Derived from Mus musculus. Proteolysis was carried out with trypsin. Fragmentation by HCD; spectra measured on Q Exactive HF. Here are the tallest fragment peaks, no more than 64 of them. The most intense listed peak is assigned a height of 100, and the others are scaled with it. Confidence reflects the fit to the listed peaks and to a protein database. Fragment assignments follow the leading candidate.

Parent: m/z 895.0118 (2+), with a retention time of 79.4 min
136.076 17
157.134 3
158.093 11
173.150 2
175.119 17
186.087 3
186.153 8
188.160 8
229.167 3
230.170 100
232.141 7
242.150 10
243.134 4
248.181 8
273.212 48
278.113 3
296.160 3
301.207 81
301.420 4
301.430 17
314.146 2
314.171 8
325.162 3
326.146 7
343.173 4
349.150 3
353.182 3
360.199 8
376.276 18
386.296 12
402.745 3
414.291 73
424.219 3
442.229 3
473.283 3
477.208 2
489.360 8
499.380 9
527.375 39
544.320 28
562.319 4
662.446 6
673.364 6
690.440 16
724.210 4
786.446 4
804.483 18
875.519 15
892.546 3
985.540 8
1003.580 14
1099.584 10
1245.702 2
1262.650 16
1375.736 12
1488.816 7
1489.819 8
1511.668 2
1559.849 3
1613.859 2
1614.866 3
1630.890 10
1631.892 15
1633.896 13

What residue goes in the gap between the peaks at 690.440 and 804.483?
A difference of 114.043 is observed; it matches asparagine (N), residue mass 114.043.

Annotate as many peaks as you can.
175.119  y1
232.141  y2
360.199  y3
473.283  y4
544.320  y5
673.364  y6
786.446  y7
985.540  y9
1099.584  y10
1262.650  y11
1375.736  y12
1488.816  y13
301.207  b1
414.291  b2
527.375  b3
690.440  b4
804.483  b5
875.519  b6
1003.580  b7
1245.702  b9
158.093  y1-NH3
343.173  y3-NH3
273.212  a1
386.296  a2
499.380  a3
662.446  a4
186.087  internal-NA
242.150  internal-QL
243.134  internal-LE
278.113  internal-YN
296.160  internal-LEA-H2O
314.146  internal-NAQ
314.171  internal-LEA
349.150  internal-YNA
442.229  internal-AQLE
477.208  internal-YNAQ
136.076  Y immonium
230.170  cleaved tag
1489.819  y13+i

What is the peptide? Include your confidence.
[+229.1629]-ALLYNAQLEALQGR
Posterior probability: 99%

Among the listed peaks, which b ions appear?
b1, b2, b3, b4, b5, b6, b7 and b9.

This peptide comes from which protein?
Peroxisomal ATPase PEX1 (Pex1, Q5BL07), residues 1050 to 1063.